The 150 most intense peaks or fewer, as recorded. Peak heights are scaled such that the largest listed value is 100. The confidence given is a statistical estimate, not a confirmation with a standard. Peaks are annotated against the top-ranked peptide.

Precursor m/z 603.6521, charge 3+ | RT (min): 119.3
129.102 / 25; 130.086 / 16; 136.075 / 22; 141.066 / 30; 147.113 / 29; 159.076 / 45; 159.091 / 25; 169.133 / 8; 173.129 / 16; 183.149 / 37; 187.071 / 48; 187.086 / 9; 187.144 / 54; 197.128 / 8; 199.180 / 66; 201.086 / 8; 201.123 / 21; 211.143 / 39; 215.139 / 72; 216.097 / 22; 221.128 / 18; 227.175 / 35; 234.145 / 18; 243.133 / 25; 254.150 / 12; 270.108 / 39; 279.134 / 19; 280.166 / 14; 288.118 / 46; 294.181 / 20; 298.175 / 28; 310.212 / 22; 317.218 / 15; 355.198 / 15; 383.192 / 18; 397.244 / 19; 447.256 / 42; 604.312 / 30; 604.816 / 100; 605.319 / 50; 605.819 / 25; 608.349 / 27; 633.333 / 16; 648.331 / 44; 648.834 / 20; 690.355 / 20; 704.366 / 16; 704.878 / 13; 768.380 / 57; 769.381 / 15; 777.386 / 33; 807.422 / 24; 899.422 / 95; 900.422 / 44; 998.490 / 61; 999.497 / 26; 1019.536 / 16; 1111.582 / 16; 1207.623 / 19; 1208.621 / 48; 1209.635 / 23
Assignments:
y1 147.113
y3 317.218
y6 608.349
y7 768.380
y8 899.422
y9 998.490
y10 1111.582
y11 1208.621
y12(2+) 648.331
y13(2+) 704.878
b2 187.071
b3 288.118
y1-18 129.102
y1-17 130.086
b3-18 270.108
b4-18 383.192
a2 159.076
int LS-28 173.129
int PL-28 183.149
int TL-28 187.144
int TL-18 197.128
int LL-28 199.180
int LS 201.123
int PL 211.143
int TL 215.139
int LL 227.175
int LSP-18 280.166
int LSP 298.175
int PLV 310.212
int SPLV 397.244
y12(2+) isotope 648.834
y7 isotope 769.381
y8 isotope 900.422
y9 isotope 999.497
Candidate sequences: {"GETLLSPLVMC[+57.0215]GPHGLK": "confident"}
Modified residues: carbamidomethylation on C11 | Formula: C79H133N21O23S2 | Theoretical neutral mass: 1807.9325 Da | Precursor error: +1.1 ppm | Intensity explained: 64% | Cleavages seen: 12 of 16 | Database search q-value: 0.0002 | From protein: Tight junction protein 1 (TJP1, Q07157) | Residues: 1690-1706 | Species: Homo sapiens | Order taken from the database: G1-E2, G12-H14, G15-L16

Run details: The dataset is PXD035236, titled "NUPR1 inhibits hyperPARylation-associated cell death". The biological material was derived from Homo sapiens. Sample details: strain: MiaPaCa-2; material: cell lysate immunoprecipitate; genotype: Flag-NUPR1 overexpression; treatment: control (complete DMEM); time: 24 h; extract: anti-Flag immunoprecipitation. Proteins were cut into peptides with trypsin. MS/MS on Q Exactive Plus, fragmentation by HCD.